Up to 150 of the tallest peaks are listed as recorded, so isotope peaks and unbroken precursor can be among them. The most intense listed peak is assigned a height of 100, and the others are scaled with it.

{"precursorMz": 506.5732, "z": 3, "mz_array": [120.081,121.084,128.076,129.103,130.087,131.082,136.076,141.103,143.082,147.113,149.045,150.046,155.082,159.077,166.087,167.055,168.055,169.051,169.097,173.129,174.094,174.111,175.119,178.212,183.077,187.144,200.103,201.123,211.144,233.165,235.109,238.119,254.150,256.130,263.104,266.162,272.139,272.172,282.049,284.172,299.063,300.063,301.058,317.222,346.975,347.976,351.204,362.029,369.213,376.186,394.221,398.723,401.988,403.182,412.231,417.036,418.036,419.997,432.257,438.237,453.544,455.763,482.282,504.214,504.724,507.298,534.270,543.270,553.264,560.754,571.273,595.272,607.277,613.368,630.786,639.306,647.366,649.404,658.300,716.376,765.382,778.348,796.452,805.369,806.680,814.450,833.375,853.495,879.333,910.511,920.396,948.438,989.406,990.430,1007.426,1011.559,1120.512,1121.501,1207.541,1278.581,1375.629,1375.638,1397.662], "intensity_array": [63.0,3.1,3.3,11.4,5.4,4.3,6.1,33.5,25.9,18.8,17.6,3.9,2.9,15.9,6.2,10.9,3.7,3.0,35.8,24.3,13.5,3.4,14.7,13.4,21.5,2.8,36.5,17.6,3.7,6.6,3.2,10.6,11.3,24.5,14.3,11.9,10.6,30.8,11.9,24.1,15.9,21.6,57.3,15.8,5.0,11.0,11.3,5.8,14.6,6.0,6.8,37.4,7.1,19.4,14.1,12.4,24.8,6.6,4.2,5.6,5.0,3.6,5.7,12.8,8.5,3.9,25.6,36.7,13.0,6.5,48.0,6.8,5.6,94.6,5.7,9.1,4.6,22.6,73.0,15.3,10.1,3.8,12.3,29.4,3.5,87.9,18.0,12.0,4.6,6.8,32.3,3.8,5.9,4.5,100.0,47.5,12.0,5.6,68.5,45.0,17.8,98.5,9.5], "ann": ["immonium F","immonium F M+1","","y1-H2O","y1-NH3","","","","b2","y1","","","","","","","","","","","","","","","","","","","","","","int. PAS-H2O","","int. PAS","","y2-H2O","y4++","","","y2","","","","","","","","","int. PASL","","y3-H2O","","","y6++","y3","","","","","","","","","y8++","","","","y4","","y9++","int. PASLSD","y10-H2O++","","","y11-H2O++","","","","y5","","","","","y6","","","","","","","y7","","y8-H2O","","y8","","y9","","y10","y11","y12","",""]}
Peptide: AAPASLSDFDMQHK (confident)
Mods: none
Calculated mass: 1516.6980 Da
Precursor error: -0.2 ppm
Matched intensity: 40%
Bond coverage: 12 of 13
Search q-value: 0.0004
Specificity: one end was not made by the enzyme
Residues whose order the peaks leave open: none

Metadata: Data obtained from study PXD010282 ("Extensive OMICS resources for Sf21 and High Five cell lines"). The study's record names Spodoptera frugiperda and Trichoplusia ni. Sample conditions: strain: High Five; material: cells; extract: tryptic peptides, high pH reversed-phase prefractionated; method: MaxQuant Andromeda peak list, HCD FTMS. Enzyme: trypsin. Fragment peaks have been charge-reduced to 1+ wherever their charge could be determined.